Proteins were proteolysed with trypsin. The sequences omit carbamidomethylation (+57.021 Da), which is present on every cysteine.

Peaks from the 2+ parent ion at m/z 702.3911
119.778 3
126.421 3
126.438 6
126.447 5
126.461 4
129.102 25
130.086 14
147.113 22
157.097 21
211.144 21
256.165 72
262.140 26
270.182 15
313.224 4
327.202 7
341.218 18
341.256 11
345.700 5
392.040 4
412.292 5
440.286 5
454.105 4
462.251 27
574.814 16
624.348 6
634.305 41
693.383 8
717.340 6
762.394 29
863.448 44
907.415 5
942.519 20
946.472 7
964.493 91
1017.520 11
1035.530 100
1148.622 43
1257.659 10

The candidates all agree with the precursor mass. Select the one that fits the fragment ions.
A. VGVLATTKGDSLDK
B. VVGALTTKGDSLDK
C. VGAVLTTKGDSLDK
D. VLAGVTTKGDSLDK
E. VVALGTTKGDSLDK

VGVLATTKGDSLDK (A).

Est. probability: 99%
Peak identities: 129.102 [a2], 130.086 [y1-NH3], 147.113 [y1], 157.097 [b2], 256.165 [b3], 262.140 [y2], 270.182 [int(GVL)], 341.218 [int(GVLA)], 412.292 [a5], 440.286 [b5], 462.251 [y4], 574.814 [y11²⁺], 624.348 [y12²⁺], 634.305 [y6], 693.383 [precursor-H2O²⁺], 762.394 [y7], 863.448 [y8], 942.519 [b10], 964.493 [y9], 1017.520 [y10-H2O], 1035.530 [y10], 1148.622 [y11], 1257.659 [b13]